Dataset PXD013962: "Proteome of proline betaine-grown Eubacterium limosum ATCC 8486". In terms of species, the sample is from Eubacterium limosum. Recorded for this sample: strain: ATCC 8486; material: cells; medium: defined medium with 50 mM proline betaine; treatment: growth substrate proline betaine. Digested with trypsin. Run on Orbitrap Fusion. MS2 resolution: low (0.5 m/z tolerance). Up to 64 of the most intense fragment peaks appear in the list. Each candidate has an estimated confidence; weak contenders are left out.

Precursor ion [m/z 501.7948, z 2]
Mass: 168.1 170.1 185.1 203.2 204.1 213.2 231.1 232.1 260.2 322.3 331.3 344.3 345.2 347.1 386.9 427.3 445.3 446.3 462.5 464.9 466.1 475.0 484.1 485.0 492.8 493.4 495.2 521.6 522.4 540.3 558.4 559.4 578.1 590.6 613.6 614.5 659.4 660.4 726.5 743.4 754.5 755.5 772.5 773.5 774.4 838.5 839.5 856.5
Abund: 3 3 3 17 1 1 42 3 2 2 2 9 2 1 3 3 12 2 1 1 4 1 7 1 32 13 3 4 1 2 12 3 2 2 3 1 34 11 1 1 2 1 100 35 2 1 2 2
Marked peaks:
y3 +ALK 331.3
y4 +N 445.3
y5 +L 558.4
y6 +T 659.4
y7 +L 772.5
y7++ 386.9
b2 +TE 231.1
b3 +L 344.3
b8-NH3 839.5
a2 203.2
precursor-H2O++ 492.8
y4 iso1 446.3
y5 iso1 559.4
y6 iso1 660.4
y7 iso1 773.5
Best candidate: TELTLNALK [very strong, 99%]
Modified residues: none
Formula: C44H79N11O15
Monoisotopic mass: 1001.5757 Da
Bonds covered: 5 of 8
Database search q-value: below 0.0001
Order not fixed by the main ion series: T1-E2, A7-K9